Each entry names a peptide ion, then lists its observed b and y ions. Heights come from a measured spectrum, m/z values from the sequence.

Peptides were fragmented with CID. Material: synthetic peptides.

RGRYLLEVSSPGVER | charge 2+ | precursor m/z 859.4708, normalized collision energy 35
304.162=0.4 [y_2];
370.231=1.1 [b_3];
403.230=0.2 [y_3];
444.756=1.0 [b_7^2+];
460.251=1.6 [y_4];
494.290=0.5 [b_8^2+];
533.294=0.3 [b_4];
557.304=4.4 [y_5];
581.322=1.5 [b_10^2+];
593.327=0.2 [y_11^2+];
644.336=2.7 [y_6];
646.378=0.5 [b_5];
658.359=1.2 [b_12^2+];
707.894=1.3 [b_13^2+];
731.368=2.6 [y_7];
752.910=24.6 [y_13^2+];
759.462=3.3 [b_6];
772.415=45.8 [b_14^2+];
781.420=100.0 [y_14^2+];
830.437=37.7 [y_8];
888.505=7.0 [b_7];
959.479=1.8 [y_9];
987.573=0.9 [b_8];
1072.563=1.4 [y_10];
1074.605=1.6 [b_9];
1161.637=1.5 [b_10];
1185.647=2.4 [y_11];
1258.690=0.5 [b_11];
1315.712=0.2 [b_12];
1348.711=4.4 [y_12];
1414.780=3.0 [b_13];
1504.812=1.0 [y_13];
1543.823=22.8 [b_14];
1561.833=1.3 [y_14]

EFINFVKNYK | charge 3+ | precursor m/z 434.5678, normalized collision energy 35
147.113=0.1 [y_1];
276.661=8.5 [y_4^2+];
277.118=8.5 [b_2];
310.176=0.4 [y_2];
326.195=8.8 [y_5^2+];
390.202=0.3 [b_3];
399.729=45.5 [y_6^2+];
424.219=2.4 [y_3];
456.751=4.8 [y_7^2+];
496.764=0.1 [b_8^2+];
513.293=100.0 [y_8^2+];
578.295=0.1 [b_9^2+];
586.827=0.5 [y_9^2+];
651.314=0.4 [b_5];
651.382=0.4 [y_5];
750.382=0.1 [b_6]

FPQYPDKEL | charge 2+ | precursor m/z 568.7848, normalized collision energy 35
245.128=12.8 [b_2];
252.637=0.1 [y_4^2+];
261.145=3.9 [y_2];
301.163=18.0 [y_5^2+];
373.187=13.1 [b_3];
382.695=1.6 [y_6^2+];
389.239=17.7 [y_3];
446.724=10.2 [y_7^2+];
495.251=100.0 [y_8^2+];
503.237=62.7 [b_8^2+];
504.266=34.6 [y_4];
536.250=50.9 [b_4];
601.319=79.9 [y_5];
633.303=4.0 [b_5];
748.330=9.9 [b_6];
764.383=44.9 [y_6];
876.425=30.0 [b_7];
892.441=16.6 [y_7];
989.494=3.2 [y_8];
1005.468=7.7 [b_8]

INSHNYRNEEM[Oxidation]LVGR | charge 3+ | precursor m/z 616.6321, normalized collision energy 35
175.119=0.3 [y_1];
228.134=6.0 [b_2];
232.140=2.1 [y_2];
296.168=0.8 [y_5^2+];
315.166=1.8 [b_3];
331.209=3.6 [y_3];
365.169=0.7 [b_6^2+];
425.210=1.2 [y_7^2+];
443.220=2.4 [b_7^2+];
444.293=5.6 [y_4];
452.225=6.1 [b_4];
482.232=1.0 [y_8^2+];
500.241=4.6 [b_8^2+];
560.282=9.6 [y_9^2+];
564.763=11.7 [b_9^2+];
566.268=6.2 [b_5];
591.328=16.8 [y_5];
629.284=9.4 [b_10^2+];
641.814=15.0 [y_10^2+];
698.836=43.2 [y_11^2+];
702.802=8.8 [b_11^2+];
720.371=10.0 [y_6];
729.331=5.5 [b_6];
759.344=7.5 [b_12^2+];
767.365=40.3 [y_12^2+];
808.878=2.4 [b_13^2+];
810.881=100.0 [y_13^2+];
837.389=2.1 [b_14^2+];
849.413=2.8 [y_7];
867.902=26.9 [y_14^2+];
885.433=2.0 [b_7];
963.456=2.3 [y_8];
999.476=0.6 [b_8];
1119.557=1.2 [y_9];
1128.518=0.4 [b_9];
1257.561=0.5 [b_10]

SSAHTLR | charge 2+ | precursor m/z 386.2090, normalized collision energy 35
175.071=27.9 [b_2];
175.119=27.9 [y_1];
192.087=1.0 [b_4^2+];
242.611=0.6 [b_5^2+];
246.108=1.4 [b_3];
263.658=74.7 [y_4^2+];
288.203=13.3 [y_2];
299.153=100.0 [b_6^2+];
299.177=100.0 [y_5^2+];
342.693=36.2 [y_6^2+];
389.251=6.5 [y_3];
484.215=6.3 [b_5];
526.310=59.9 [y_4];
597.299=45.6 [b_6];
597.347=45.6 [y_5];
684.379=4.1 [y_6]

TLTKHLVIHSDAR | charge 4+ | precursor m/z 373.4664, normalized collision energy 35
175.119=1.6 [y_1];
181.095=0.1 [y_3^2+];
194.452=0.1 [b_5^3+];
215.139=9.0 [b_2];
224.611=4.8 [y_4^2+];
232.146=0.3 [b_6^3+];
233.458=0.4 [y_6^3+];
246.156=7.4 [y_2];
291.174=1.5 [b_5^2+];
293.141=4.0 [y_5^2+];
302.864=0.8 [b_8^3+];
304.175=4.2 [y_8^3+];
316.187=2.4 [b_3];
347.716=2.0 [b_6^2+];
348.550=8.6 [b_9^3+];
349.683=13.6 [y_6^2+];
349.861=13.6 [y_9^3+];
377.561=0.2 [b_10^3+];
392.560=1.6 [y_10^3+];
397.250=0.6 [b_7^2+];
399.217=5.3 [y_7^2+];
426.242=100.0 [y_11^3+];
439.582=1.8 [b_12^3+];
444.282=1.6 [b_4];
448.215=8.4 [y_4];
453.792=2.0 [b_8^2+];
455.759=9.4 [y_8^2+];
463.937=19.7 [y_12^3+];
522.322=5.7 [b_9^2+];
524.288=14.8 [y_9^2+];
565.838=0.3 [b_10^2+];
581.341=0.8 [b_5];
585.274=1.6 [y_5];
588.336=0.4 [y_10^2+];
623.351=0.1 [b_11^2+];
658.870=0.1 [b_12^2+];
694.425=0.2 [b_6];
695.402=0.2 [y_12^2+];
698.358=0.6 [y_6];
793.493=0.2 [b_7];
797.426=1.1 [y_7];
906.577=0.1 [b_8];
910.510=0.1 [y_8]

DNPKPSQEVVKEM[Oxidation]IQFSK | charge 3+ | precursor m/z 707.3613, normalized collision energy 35
228.116=0.7 [b_4^2+];
230.077=2.2 [b_2];
234.145=1.6 [y_2];
255.140=0.1 [y_4^2+];
320.158=0.2 [b_6^2+];
327.130=1.9 [b_3];
381.213=6.0 [y_3];
384.188=0.2 [b_7^2+];
385.199=0.3 [y_6^2+];
448.709=3.2 [b_8^2+];
449.721=0.8 [y_7^2+];
455.225=1.0 [b_4];
498.243=3.4 [b_9^2+];
509.272=2.8 [y_4];
513.768=5.3 [y_8^2+];
547.777=0.7 [b_10^2+];
552.278=1.7 [b_5];
563.302=5.0 [y_9^2+];
611.825=1.6 [b_11^2+];
612.836=7.1 [y_10^2+];
622.356=5.1 [y_5];
639.310=1.9 [b_6];
676.346=7.0 [b_12^2+];
677.358=3.6 [y_11^2+];
741.387=1.9 [y_12^2+];
767.368=2.9 [b_7];
769.391=6.2 [y_6];
784.903=2.8 [y_13^2+];
806.406=2.5 [b_14^2+];
833.429=100.0 [y_14^2+];
870.435=13.3 [b_15^2+];
896.411=6.5 [b_8];
897.477=7.5 [y_15^2+];
898.434=17.4 [y_7];
943.969=3.0 [b_16^2+];
946.003=21.8 [y_16^2+];
987.485=7.6 [b_17^2+];
995.479=4.8 [b_9];
1026.529=8.3 [y_8];
1094.548=6.5 [b_10];
1125.597=5.0 [y_9];
1222.643=1.1 [b_11];
1224.666=1.3 [y_10];
1351.685=0.2 [b_12];
1353.708=0.3 [y_11];
1481.767=0.1 [y_12];
1498.721=0.1 [b_13];
1568.799=0.1 [y_13];
1665.852=0.1 [y_14]